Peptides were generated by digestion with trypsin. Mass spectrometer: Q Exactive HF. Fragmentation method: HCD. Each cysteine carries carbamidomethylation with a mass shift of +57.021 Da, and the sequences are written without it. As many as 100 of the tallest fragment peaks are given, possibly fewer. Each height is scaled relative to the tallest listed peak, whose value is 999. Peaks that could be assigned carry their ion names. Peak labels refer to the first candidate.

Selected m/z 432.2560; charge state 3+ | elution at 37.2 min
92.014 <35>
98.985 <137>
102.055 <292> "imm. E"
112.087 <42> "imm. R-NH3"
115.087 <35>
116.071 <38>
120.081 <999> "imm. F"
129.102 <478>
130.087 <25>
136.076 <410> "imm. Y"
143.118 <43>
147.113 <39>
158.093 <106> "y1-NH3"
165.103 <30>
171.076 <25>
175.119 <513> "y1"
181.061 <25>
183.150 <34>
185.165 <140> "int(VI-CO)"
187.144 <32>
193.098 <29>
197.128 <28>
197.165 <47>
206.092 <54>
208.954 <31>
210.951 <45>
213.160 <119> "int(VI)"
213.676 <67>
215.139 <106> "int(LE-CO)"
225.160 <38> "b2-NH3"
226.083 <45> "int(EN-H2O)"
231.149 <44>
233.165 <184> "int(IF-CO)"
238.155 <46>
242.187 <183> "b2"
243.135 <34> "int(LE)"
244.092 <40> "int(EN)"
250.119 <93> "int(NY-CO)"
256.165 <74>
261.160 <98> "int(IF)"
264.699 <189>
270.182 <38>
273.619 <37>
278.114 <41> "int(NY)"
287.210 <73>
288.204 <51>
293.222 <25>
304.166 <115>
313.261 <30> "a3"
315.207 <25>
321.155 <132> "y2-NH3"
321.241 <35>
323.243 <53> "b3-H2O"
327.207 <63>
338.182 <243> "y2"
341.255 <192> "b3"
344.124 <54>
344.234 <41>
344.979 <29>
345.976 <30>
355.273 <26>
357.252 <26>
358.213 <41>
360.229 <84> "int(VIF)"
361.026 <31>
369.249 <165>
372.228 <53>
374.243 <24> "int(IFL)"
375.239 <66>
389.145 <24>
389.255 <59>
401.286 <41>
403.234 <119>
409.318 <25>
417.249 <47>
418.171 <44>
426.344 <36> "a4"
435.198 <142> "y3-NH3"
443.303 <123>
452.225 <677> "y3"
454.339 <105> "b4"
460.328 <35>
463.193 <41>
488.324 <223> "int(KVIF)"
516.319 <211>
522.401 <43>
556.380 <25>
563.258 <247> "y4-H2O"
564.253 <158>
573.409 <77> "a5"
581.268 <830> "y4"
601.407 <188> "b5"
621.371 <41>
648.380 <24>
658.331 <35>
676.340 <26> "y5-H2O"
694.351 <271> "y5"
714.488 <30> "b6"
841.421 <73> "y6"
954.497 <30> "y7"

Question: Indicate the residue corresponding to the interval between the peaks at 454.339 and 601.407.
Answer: The observed gap, 147.068, agrees with the residue mass of phenylalanine (F), 147.068.

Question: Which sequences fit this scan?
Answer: LKVIFLENYR 0.99

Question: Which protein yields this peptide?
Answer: Alpha-1,4 glucan phosphorylase (A0A4X1SEW9), residues 641 to 650; number of other genes with the same peptide: 32.

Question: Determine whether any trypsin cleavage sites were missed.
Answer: The peptide has 1, after K2.

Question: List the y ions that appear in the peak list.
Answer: y1, y2, y3, y4, y5, y6 and y7.

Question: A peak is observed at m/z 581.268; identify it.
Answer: The ion y4 accounts for m/z 581.268: the last 4 residues (ENYR), charge 1+.